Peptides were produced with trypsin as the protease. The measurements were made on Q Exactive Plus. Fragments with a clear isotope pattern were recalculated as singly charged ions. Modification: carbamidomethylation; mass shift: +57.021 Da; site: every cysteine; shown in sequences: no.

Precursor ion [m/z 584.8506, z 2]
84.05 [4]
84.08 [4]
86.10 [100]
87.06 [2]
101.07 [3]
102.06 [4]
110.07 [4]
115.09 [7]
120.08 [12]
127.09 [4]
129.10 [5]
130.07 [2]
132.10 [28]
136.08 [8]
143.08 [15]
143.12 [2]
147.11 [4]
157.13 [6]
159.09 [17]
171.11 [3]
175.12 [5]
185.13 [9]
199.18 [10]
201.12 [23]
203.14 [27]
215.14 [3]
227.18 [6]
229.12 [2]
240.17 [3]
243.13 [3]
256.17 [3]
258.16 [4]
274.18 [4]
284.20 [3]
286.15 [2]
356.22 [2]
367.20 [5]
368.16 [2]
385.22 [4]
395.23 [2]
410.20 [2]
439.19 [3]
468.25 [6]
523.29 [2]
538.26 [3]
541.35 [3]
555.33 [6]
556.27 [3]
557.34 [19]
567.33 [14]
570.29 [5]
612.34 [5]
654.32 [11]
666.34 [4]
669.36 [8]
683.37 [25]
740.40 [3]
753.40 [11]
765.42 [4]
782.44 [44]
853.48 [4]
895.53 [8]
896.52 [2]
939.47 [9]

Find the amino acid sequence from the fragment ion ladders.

Precursor m/z 584.8506 at 2+ works out to 1167.687 Da neutral mass.

y ladder from the C-terminus, baseline water + proton = 19.018:
y1 132.10: +113.08 = L/I
y2 203.14: +71.04 = A
y3 274.18: +71.04 = A
MH+ - last y ion: 894.51 = an unread stretch

b series, reading in from the N-terminus, initial value a proton (1.007):
b2 227.18: +226.17 = tentatively L/I + L/I
b3 356.22: +129.04 = E
b5 612.34: +256.12 = tentatively Q + Q
b6 683.37: +71.03 = A
b7 782.44: +99.07 = V
b8 895.53: +113.09 = L/I
What is left from the last b ion to MH+ less water: 255.15 = a gap (could be R + V, in either order)

Result: (226.17 Da)E(256.12 Da)AVLAAL, incomplete where a mass is shown. I and L are not distinguished.

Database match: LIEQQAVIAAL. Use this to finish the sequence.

LI weighs 226.168, for the gap of 226.17.
QQ weighs 256.117, for the gap of 256.12.
The whole peptide comes to 1167.686 Da, against 1167.687 measured.

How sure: 99%
Fragment ions: {"y(1)": 132.10, "y(2)": 203.14, "y(3)": 274.18, "b(2)": 227.18, "b(3)": 356.22, "b(5)": 612.34, "b(6)": 683.37, "b(7)": 782.44, "b(8)": 895.53, "y(2)-H2O": 185.13, "y(3)-H2O": 256.17, "b(7)-NH3": 765.42, "a(2)": 199.18, "int(AA-CO)": 115.09, "int(AA)": 143.08, "int(AV-CO)": 143.12, "int(AV)": 171.11, "int(IE-CO)": 215.14, "int(IE)": 243.13, "int(AVI)": 284.20, "immonium E-H2O": 84.05, "immonium L/I": 86.10, "immonium Q": 101.07, "immonium E": 102.06}